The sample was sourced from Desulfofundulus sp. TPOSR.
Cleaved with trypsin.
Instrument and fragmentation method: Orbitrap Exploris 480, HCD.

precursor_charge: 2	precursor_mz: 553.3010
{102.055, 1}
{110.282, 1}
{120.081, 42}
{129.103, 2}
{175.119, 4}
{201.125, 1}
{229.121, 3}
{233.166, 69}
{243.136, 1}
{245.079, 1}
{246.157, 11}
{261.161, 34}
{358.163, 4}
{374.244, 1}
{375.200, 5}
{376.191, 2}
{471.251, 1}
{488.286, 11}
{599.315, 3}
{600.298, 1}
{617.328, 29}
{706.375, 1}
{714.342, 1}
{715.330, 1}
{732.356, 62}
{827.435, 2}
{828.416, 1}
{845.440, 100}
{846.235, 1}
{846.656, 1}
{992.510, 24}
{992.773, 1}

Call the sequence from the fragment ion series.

Precursor: m/z 553.3010; charge: 2+; neutral mass: 1104.587 Da.

y ladder as read from the C-terminus, with water plus a proton (19.018) as the base:
y1 175.119: +156.101 = R
y2 246.157: +71.038 = A
y3 375.200: +129.043 = E
y4 488.286: +113.086 = L/I
y5 617.328: +129.042 = E
y6 732.356: +115.028 = D
y7 845.440: +113.084 = L/I
y8 992.510: +147.070 = F
The last y ion falls 113.08 short of MH+, which corresponds to L/I

For the b series, read from the N-terminus and start from a proton (1.007):
b2 261.161: +260.154 = perhaps F + L/I (order unknown)
b3 374.244: +113.083 = L/I

The spectrum matches LFLDELEAR, whose calculated mass is 1104.582 Da. The steps do not tell L from I, so the letters chosen there are not shown by the ladders.

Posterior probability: 0.99
Labelled peaks: 175.119 = y1, 246.157 = y2, 375.200 = y3, 488.286 = y4, 617.328 = y5, 732.356 = y6, 845.440 = y7, 992.510 = y8, 261.161 = b2, 374.244 = b3, 599.315 = y5-H2O, 714.342 = y6-H2O, 715.330 = y6-NH3, 827.435 = y7-H2O, 828.416 = y7-NH3, 233.166 = a2, 201.125 = int(LD-CO), 229.121 = int(LD), 243.136 = int(EL), 245.079 = int(DE), 358.163 = int(LDE), 376.191 = int(FLD), 102.055 = imm(E), 120.081 = imm(F)